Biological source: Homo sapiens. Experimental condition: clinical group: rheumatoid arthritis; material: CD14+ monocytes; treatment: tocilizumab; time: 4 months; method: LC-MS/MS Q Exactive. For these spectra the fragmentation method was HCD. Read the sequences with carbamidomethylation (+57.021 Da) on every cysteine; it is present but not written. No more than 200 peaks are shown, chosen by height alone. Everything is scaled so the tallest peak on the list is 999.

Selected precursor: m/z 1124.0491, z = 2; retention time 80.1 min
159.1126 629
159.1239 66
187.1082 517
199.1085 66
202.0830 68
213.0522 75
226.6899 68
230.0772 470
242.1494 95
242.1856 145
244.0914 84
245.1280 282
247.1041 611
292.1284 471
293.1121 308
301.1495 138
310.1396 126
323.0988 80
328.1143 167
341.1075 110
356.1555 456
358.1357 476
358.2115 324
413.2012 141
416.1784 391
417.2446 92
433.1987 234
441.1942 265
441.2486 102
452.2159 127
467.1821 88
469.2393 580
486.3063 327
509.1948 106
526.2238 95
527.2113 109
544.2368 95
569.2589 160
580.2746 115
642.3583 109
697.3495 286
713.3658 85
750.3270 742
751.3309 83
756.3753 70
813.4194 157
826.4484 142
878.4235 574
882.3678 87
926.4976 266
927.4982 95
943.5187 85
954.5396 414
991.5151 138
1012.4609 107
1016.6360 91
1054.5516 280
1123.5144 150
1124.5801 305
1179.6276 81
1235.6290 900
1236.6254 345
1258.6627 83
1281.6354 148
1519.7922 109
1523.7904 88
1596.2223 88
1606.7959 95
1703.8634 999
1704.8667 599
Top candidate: SVNDQPSGNLPFLKPDDIQY, very strong
Calculated mass: 2246.0855 Da; Precursor error: -0.8 ppm; Share of listed intensity explained: 68%; Taxon: Homo sapiens; Precursor neutral mass: 2246.084 Da
Peak annotations: a(2)+ = 159.11 | b(2)+ = 187.11 | int. ND-CO = 202.08 | int. ND = 230.08 | int. IQ = 242.15 | int. LK = 242.19 | int. DQ = 244.09 | int. PF = 245.13 | y(2)-H2O+ = 292.13 | y(2)-NH3+ = 293.11 | b(3)+ = 301.15 | y(2)+ = 310.14 | int. PDD = 328.11 | int. PSGN = 356.16 | int. NDQ = 358.14 | int. LPF = 358.21 | b(4)+ = 416.18 | int. PSGNL = 469.24 | int. PFLK = 486.31 | b(5)-H2O+ = 526.22 | b(5)-NH3+ = 527.21 | b(5)+ = 544.24 | int. PDDIQ = 569.26 | y(6)+ = 750.33 | y(6)+ iso1 = 751.33 | y(7)+ = 878.42 | b(9)-NH3+ = 882.37 | y(8)+ = 991.52 | b(10)+ = 1012.46 | y(10)+ = 1235.63 | y(10)+ iso1 = 1236.63 | y(13)+ = 1519.79 | y(14)+ = 1606.80 | y(15)+ = 1703.86 | y(15)+ iso1 = 1704.87